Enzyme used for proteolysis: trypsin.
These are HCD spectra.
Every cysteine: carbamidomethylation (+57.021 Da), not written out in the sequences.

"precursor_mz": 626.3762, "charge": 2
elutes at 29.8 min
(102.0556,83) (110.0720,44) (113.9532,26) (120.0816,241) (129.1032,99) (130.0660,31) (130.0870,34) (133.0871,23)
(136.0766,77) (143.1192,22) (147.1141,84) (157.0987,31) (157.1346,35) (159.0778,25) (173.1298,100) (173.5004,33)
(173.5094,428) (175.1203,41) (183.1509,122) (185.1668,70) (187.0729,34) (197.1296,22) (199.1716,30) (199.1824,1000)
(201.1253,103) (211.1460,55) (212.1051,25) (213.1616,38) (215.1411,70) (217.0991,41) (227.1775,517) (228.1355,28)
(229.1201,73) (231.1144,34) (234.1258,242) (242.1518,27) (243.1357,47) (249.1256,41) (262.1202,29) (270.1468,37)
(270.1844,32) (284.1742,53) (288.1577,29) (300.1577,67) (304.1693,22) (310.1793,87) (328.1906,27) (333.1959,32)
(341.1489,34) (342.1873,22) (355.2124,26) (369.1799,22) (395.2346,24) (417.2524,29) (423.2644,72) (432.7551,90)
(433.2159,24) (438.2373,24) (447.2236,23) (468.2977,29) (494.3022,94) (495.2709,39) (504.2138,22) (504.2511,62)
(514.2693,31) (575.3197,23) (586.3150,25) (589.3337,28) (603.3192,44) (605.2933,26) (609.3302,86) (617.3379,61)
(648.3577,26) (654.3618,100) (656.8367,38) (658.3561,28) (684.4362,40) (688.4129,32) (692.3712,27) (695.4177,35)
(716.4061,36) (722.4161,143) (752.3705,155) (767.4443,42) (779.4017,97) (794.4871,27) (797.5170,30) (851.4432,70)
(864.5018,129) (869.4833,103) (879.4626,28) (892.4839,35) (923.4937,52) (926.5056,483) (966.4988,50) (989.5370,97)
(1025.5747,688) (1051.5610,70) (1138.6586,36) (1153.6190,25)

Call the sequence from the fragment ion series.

Neutral mass 1250.738 Da (precursor m/z 626.3762, 2+).

Here is the y series, read from the C-terminus and starting from water plus a proton (19.018):
y1 147.1141: +128.0963 = K
y2 310.1793: +163.0652 = Y
y3 423.2644: +113.0851 = L/I
y4 494.3022: +71.0378 = A
y5 609.3302: +115.0280 = D
y6 722.4161: +113.0859 = L/I
y7 869.4833: +147.0672 = F
y8 926.5056: +57.0223 = G
y9 1025.5747: +99.0691 = V
y10 1138.6586: +113.0839 = L/I
Delta (MH+ - last y): 113.09 = L/I

The peptide in the match is LIVGFLDALYK, at 1250.727 Da by calculation. Caveat: nothing in these steps tells L from I.

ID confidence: very high
Fragment ions: 147.1141: y1+, 310.1793: y2+, 423.2644: y3+, 494.3022: y4+, 609.3302: y5+, 722.4161: y6+, 869.4833: y7+, 926.5056: y8+, 1025.5747: y9+, 1138.6586: y10+, 227.1775: b2+, 129.1032: y1-H2O+, 130.0870: y1-NH3+, 199.1824: a2+, 157.0987: int(VG), 159.0778: int(DA-CO), 185.1668: int(IV-CO), 187.0729: int(DA), 201.1253: int(LD-CO), 213.1616: int(IV), 229.1201: int(LD), 270.1844: int(IVG), 300.1577: int(LDA), 304.1693: int(VGF), 417.2524: int(IVGF), 120.0816: imm F, 136.0766: imm Y